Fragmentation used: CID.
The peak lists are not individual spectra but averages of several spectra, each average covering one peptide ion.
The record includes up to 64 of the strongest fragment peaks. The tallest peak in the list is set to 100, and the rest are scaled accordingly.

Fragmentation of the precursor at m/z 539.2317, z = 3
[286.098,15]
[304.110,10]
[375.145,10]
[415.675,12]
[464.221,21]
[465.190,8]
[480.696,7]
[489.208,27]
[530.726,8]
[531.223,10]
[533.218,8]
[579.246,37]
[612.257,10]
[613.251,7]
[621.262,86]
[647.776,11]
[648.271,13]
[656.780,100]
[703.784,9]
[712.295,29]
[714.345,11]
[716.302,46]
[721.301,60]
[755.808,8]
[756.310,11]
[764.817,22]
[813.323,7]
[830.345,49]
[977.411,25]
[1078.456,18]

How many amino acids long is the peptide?
14 residues in total.

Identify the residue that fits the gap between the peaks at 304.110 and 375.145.
The separation is 71.035, consistent with alanine (A) at residue mass 71.037.

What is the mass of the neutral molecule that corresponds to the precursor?
M = (m/z − 1.00728) × 3 = 1614.673 Da.

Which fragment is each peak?
286.098 (b3-H2O), 304.110 (b3), 375.145 (b4), 415.675 (y7^2), 464.221 (y4), 465.190 (internal-EAYT), 480.696 (y8-NH3^2), 489.208 (y8^2), 530.726 (y9-H2O^2), 531.223 (y9-NH3^2), 533.218 (parent-H2O^3), 579.246 (y5), 612.257 (y10-H2O^2), 621.262 (y10^2), 647.776 (y11-H2O^2), 648.271 (y11-NH3^2), 656.780 (y11^2), 716.302 (y6), 755.808 (y13-H2O^2), 756.310 (y13-NH3^2), 764.817 (y13^2), 813.323 (y7-NH3), 830.345 (y7), 977.411 (y8), 1078.456 (y9)

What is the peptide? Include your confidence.
SSEAYTFNHDSMAR
How sure: 99%
Runners-up: none close

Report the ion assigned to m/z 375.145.
m/z 375.145 is b4: the first 4 residues (SSEA), charge 1+.

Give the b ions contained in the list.
b3 and b4.

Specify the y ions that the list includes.
y4, y5, y6, y7, y8, y9, y10, y11 and y13.